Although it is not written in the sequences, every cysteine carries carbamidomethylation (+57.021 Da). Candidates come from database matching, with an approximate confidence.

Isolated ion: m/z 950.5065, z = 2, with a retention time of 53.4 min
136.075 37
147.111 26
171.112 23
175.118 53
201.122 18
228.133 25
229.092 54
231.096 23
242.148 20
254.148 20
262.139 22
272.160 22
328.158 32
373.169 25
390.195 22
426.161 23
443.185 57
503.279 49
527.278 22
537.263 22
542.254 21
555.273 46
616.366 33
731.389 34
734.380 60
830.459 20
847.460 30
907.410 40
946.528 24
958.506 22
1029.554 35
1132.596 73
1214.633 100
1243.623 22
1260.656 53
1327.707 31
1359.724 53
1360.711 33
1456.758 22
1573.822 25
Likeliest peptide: IGTATEIGQAQVDILQDK
Confidence: 99%
Other contenders: none in contention
Chemical formula: C81H138N22O30 | Organism: Phaeodactylum tricornutum
Assignments: [(147.111, "y1"), (171.112, "b2"), (228.133, "int. QV"), (231.096, "int. TE"), (242.148, "int. LQ"), (254.148, "b3-H2O"), (262.139, "y2"), (272.160, "b3"), (328.158, "int. QAQ"), (373.169, "y3-NH3"), (390.195, "y3"), (503.279, "y4"), (555.273, "b6-H2O"), (616.366, "y5"), (731.389, "y6"), (830.459, "y7"), (958.506, "y8"), (1029.554, "y9"), (1214.633, "y11"), (1327.707, "y12"), (1456.758, "y13")]

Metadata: This sample is of Phaeodactylum tricornutum origin. The sample: material: cells. Digested with trypsin. Mass spectrometer used: Q Exactive Plus.